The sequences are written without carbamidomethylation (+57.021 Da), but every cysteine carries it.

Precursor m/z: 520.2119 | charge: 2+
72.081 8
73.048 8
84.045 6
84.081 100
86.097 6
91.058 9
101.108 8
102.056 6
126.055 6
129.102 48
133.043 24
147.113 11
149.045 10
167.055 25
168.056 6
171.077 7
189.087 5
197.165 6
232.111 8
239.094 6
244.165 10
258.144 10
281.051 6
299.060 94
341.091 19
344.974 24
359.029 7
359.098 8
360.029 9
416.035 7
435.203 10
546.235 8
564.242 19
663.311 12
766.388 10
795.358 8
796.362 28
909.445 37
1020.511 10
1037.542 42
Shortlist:
1. ESCVECQK 90%
PTMs: only the fixed ones
Elemental formula: C39H66N12O17S2
Calculated monoisotopic mass: 1038.4110 Da
Precursor error: -1.7 ppm
Matched intensity: 41%
Cleavages seen: 4 of 7
Protein: LIM domain and actin-binding protein 1 (Lima1, F1LR10)
Measured neutral mass: 1038.409 Da
What each peak is: y1 147.113, y3 435.203, y4 564.242, y5 663.311, y1-H2O 129.102, y2-NH3 258.144, y4-H2O 546.235, b3-H2O 359.098, a1 102.056, a2 189.087, imm(V) 72.081, imm(E-H2O) 84.045, imm(K-NH3) 84.081, imm(K) 101.108, imm(C(cam)) 133.043

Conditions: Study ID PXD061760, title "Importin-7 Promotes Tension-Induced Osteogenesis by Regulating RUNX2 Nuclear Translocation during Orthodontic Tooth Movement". Sample organism: Rattus norvegicus. Experimental condition: material: bone marrow mesenchymal stem cells (lysate); pull-down: anti-IPO7 antibody; extract: immunoprecipitate. Proteolysis: trypsin. These spectra were measured on Q Exactive. These are deconvoluted peaks, so an ion of higher charge, the precursor included, can appear at its 1+ m/z.